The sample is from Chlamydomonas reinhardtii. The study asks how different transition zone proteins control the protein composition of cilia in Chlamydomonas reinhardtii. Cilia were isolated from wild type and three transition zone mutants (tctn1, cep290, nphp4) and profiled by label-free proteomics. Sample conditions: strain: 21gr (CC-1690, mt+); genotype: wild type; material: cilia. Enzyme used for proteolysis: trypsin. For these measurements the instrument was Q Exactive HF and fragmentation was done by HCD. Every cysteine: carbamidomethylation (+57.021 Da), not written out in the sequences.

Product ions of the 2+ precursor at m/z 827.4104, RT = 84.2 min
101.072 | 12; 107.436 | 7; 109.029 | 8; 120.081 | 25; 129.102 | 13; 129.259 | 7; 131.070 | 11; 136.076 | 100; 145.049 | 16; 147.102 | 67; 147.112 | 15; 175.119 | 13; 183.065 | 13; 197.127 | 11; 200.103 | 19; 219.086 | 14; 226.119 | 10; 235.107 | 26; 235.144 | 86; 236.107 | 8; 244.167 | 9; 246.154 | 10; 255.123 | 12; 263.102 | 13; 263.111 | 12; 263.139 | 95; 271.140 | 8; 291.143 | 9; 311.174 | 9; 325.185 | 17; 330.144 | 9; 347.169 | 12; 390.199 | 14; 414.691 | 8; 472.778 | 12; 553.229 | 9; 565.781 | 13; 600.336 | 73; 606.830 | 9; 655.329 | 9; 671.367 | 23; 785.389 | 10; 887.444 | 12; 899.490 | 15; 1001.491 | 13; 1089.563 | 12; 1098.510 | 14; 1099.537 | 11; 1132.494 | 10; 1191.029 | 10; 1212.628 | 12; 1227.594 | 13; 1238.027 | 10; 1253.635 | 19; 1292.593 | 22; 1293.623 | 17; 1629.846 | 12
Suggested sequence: VYVGSFNSEAPINEK [99%]
Modifications: none; Chemical formula: C74H112N18O25; Calculated mass: 1652.8046 Da; Mass error: +1.0 ppm; Bond coverage: 8 of 14; Protein: Uncharacterized protein (CHLRE_06g260950v5, A0A2K3DMQ6); Residues whose order the peaks leave open: V1-Y2, G4-F6, S8-E9, P11-I12, N13-E14
Fragment matches: 120.081 immonium F, 129.102 y1-H2O, 136.076 immonium Y, 147.112 y1, 235.107 internal-SF, 235.144 a2, 263.139 b2, 325.185 internal-PIN, 390.199 y3, 565.781 y10-H2O^2, 600.336 y5, 671.367 y6, 887.444 y8, 1001.491 y9, 1292.593 y12